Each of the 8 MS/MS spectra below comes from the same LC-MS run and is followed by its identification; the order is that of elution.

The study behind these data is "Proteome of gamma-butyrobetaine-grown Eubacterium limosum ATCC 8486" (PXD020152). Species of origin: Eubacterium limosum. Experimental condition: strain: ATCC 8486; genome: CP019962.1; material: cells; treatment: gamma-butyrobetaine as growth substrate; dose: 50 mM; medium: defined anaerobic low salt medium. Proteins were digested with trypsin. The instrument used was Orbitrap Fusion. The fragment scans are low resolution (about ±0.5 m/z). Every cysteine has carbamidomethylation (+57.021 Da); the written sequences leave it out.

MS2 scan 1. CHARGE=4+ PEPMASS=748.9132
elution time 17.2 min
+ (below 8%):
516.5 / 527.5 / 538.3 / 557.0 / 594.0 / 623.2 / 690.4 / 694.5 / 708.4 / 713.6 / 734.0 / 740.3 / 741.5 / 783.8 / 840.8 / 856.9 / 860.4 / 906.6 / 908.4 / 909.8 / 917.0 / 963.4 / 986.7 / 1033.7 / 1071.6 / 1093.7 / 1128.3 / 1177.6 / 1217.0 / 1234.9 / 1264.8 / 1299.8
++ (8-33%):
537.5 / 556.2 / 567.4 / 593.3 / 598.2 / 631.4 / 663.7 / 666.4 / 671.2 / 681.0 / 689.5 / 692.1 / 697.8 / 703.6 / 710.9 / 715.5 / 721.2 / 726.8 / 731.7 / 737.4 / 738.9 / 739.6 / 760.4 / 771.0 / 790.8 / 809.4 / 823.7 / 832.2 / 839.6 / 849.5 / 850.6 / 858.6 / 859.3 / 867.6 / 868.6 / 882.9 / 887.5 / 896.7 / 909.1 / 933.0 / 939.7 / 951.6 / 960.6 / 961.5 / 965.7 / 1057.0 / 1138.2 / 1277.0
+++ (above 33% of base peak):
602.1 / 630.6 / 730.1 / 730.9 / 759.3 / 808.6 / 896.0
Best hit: KVIEGSSYVTIVTVGEAGEPHPIIVGNVK (confidence 99%)
Monoisotopic mass: 2991.6281 Da
Peak annotations:
527.5 → b5
537.5 → y10^2
602.1 → y11^2
630.6 → y12^2
689.5 → b13^2
730.1 → b14-H2O^2 or y14^2
738.9 → b14^2
759.3 → y15^2
808.6 → y16^2
832.2 → b16^2
839.6 → y8
867.6 → b17^2
896.0 → b18^2
908.4 → y18^2
951.6 → b19-H2O^2
960.6 → b19^2
1177.6 → b11

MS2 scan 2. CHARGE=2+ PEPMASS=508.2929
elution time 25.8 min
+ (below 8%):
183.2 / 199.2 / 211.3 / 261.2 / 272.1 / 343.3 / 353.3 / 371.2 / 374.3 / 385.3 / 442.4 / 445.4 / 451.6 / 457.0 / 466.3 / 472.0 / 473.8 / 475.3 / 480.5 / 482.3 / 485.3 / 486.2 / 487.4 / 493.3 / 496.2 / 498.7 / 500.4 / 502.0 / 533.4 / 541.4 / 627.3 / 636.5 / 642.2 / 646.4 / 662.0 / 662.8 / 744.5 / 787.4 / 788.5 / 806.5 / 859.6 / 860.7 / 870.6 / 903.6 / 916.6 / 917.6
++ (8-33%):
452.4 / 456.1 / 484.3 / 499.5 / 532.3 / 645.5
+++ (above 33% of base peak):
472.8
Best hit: VGDVLGTINK (confidence 99%)
Monoisotopic mass: 1014.5710 Da
Peak annotations:
272.1 → b3
343.3 → a4
371.2 → b4
475.3 → y4
484.3 → b5
485.3 → b5+i
499.5 → p-H2O^2
532.3 → y5
533.4 → y5+i
645.5 → y6
646.4 → y6+i
744.5 → y7
859.6 → y8
860.7 → y8+i
916.6 → y9
917.6 → y9+i

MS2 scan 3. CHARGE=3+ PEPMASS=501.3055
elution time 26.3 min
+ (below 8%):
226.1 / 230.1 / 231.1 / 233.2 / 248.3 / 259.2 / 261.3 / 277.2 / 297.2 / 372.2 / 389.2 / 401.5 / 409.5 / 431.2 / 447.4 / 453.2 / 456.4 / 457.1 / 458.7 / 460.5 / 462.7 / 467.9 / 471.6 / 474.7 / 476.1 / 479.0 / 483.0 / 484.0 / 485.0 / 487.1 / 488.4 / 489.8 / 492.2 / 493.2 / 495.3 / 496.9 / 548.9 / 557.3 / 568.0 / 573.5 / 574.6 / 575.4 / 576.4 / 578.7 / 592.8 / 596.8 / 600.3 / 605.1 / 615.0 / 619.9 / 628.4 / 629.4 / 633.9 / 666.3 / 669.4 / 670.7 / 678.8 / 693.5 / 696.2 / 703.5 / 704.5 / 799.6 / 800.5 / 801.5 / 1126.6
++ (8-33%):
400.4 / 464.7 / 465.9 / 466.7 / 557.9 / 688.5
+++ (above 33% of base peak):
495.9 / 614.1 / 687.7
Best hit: KFLADKPELLVTK (confidence 99%)
Monoisotopic mass: 1500.8916 Da
Peak annotations:
259.2 → b2-NH3
389.2 → b3
400.4 → y7^2
464.7 → y8^2
575.4 → b5
578.7 → b10^2
614.1 → y11^2
687.7 → y12^2
703.5 → b6
704.5 → b6+i
799.6 → y7

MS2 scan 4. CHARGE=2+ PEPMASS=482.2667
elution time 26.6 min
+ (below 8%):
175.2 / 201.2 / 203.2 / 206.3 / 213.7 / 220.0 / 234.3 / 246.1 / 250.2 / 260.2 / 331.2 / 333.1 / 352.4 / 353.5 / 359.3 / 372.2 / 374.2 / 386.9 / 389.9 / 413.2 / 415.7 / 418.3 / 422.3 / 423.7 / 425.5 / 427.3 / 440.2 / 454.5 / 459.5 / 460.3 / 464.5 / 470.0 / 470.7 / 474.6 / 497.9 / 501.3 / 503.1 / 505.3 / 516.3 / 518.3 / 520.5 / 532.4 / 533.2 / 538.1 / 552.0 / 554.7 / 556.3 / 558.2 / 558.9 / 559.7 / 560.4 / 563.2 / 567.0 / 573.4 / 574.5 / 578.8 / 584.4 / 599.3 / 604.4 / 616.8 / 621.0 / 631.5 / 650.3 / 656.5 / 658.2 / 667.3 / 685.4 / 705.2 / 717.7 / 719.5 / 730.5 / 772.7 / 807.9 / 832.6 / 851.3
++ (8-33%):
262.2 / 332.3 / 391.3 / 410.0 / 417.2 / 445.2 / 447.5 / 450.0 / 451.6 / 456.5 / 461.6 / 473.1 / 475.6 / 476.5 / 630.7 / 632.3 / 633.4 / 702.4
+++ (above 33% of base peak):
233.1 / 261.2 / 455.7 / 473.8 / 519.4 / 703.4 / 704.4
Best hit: LFAIQESR (confidence 99%)
Monoisotopic mass: 962.5185 Da
Peak annotations:
175.2 → y1
233.1 → a2
261.2 → b2
262.2 → y2
332.3 → b3
374.2 → y3-NH3
391.3 → y3
427.3 → b4-H2O
445.2 → b4
473.1 → p-H2O^2
519.4 → y4
520.5 → y4+i
573.4 → b5
574.5 → b5+i
632.3 → y5
633.4 → y5+i
702.4 → b6
703.4 → y6
704.4 → y6+i

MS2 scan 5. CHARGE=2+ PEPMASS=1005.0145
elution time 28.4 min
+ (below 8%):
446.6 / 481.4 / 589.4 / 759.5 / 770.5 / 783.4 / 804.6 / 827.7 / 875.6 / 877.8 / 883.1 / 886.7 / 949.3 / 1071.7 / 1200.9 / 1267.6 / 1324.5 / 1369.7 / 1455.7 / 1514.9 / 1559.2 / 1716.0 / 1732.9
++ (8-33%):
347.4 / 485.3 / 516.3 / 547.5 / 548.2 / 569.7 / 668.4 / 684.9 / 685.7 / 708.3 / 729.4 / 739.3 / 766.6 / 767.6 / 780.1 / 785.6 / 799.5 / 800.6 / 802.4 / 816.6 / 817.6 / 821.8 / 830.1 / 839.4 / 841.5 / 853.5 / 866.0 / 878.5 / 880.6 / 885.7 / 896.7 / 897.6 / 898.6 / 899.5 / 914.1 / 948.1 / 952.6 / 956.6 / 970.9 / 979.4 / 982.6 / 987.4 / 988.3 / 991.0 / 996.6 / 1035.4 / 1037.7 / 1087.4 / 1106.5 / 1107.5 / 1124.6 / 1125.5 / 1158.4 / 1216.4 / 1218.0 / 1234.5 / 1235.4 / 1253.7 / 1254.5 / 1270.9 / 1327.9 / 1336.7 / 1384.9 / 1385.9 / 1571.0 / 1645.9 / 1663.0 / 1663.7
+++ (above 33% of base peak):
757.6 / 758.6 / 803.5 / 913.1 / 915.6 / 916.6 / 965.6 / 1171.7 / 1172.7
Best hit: YSTSGEGGVTNAQPLTVSLK (confidence 99%)
Monoisotopic mass: 2008.0113 Da
Peak annotations:
347.4 → y3
446.6 → y4
547.5 → y5
739.3 → b8
757.6 → y7
758.6 → y7+i
885.7 → y8
886.7 → y8+i
956.6 → y9
1107.5 → b12-NH3
1124.6 → b12
1125.5 → b12+i
1171.7 → y11
1172.7 → y11+i
1234.5 → b13-H2O
1270.9 → y12
1327.9 → y13
1384.9 → y14
1385.9 → y14+i
1571.0 → y16
1645.9 → b17-NH3
1663.0 → b17
1732.9 → b18-NH3

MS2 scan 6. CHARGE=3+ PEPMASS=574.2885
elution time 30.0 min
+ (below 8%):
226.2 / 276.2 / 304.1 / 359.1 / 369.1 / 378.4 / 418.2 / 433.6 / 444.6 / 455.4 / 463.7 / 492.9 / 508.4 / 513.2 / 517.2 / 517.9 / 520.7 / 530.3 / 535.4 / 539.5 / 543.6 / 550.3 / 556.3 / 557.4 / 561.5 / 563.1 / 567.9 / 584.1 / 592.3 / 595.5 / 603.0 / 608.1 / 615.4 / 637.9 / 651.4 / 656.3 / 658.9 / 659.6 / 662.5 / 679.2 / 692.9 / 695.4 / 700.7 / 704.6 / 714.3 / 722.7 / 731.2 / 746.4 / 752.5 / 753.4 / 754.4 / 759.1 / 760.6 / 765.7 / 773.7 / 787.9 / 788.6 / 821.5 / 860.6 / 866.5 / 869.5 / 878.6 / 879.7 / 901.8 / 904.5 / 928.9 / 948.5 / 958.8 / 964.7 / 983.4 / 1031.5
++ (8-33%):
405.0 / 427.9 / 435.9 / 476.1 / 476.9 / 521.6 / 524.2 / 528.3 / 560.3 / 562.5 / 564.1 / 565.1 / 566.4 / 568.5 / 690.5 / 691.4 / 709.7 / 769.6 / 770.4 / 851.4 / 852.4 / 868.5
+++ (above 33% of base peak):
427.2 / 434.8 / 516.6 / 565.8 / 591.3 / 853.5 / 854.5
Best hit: NQLDANLVYVDATER (confidence 99%)
Monoisotopic mass: 1719.8428 Da
Peak annotations:
304.1 → y2
427.2 → y7^2
434.8 → b8^2
476.1 → y4
476.9 → y8^2
516.6 → b9^2
524.2 → b5-H2O or y9-H2O^2
565.8 → b10^2
568.5 → p-H2O^3
591.3 → y5
592.3 → y5+i
656.3 → b6
690.5 → y6
709.7 → b13^2
769.6 → b7
853.5 → y7
854.5 → y7+i
868.5 → b8
869.5 → b8+i
1031.5 → b9

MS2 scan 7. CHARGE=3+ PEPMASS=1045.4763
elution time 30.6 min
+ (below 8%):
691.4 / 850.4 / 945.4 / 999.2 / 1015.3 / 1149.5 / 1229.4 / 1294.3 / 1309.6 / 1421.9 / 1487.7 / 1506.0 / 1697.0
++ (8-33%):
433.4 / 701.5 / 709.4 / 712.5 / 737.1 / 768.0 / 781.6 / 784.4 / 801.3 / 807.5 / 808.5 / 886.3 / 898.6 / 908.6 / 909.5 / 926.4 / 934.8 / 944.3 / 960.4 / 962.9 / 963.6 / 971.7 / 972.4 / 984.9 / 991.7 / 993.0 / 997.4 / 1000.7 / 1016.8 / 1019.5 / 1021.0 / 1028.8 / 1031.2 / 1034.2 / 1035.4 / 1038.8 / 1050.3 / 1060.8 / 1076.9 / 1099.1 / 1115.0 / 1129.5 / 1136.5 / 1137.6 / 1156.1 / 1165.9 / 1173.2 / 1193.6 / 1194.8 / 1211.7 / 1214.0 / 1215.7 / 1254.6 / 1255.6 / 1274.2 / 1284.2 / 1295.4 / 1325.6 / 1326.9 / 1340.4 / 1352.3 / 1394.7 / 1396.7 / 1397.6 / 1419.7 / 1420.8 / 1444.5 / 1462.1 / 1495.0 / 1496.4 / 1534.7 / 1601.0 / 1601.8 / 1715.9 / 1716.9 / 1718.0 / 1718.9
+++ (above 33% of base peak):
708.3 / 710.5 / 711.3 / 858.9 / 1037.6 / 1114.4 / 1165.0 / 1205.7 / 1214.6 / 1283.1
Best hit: LVMNLGYSHPVEMEDPEGVETVCDGQTK (confidence 99%)
Monoisotopic mass: 3133.4042 Da
Peak annotations:
433.4 → y4
691.4 → y6-NH3
708.3 → y6
709.4 → y6+i
710.5 → y13^2
768.0 → y14^2
801.3 → b14^2
807.5 → y7
808.5 → y7+i
858.9 → b15^2
908.6 → y8
909.5 → y8+i
971.7 → b17^2
1019.5 → y9-H2O
1037.6 → y9
1060.8 → y19^2
1114.4 → b20^2
1136.5 → y10
1193.6 → y11
1211.7 → b11
1294.3 → b23^2
1419.7 → y13
1420.8 → y13+i
1444.5 → b26^2
1495.0 → b27^2
1534.7 → y14
1601.0 → b14
1601.8 → b14+i
1715.9 → b15
1716.9 → b15+i

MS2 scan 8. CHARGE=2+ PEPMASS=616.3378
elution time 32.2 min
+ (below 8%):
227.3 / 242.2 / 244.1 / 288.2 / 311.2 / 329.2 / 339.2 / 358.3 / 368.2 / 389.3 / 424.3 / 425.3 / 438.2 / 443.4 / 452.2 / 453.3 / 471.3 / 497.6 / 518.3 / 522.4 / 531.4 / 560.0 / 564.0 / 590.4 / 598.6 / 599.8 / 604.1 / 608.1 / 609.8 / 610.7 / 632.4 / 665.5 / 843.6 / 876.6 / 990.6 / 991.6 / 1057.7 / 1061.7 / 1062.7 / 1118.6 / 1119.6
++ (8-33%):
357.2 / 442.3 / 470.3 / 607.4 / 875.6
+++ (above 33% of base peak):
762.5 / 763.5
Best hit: IGADLPFETLR (confidence 99%)
Monoisotopic mass: 1230.6608 Da
Peak annotations:
329.2 → a4
339.2 → b4-H2O
357.2 → b4
358.3 → b4+i
389.3 → y3
442.3 → a5
452.2 → b5-H2O
453.3 → b5-H2O+i
470.3 → b5
471.3 → b5+i
531.4 → y9^2
560.0 → y10^2
607.4 → p-H2O^2
665.5 → y5
762.5 → y6
763.5 → y6+i
843.6 → b8
875.6 → y7
876.6 → y7+i
990.6 → y8
991.6 → y8+i
1061.7 → y9
1062.7 → y9+i
1118.6 → y10
1119.6 → y10+i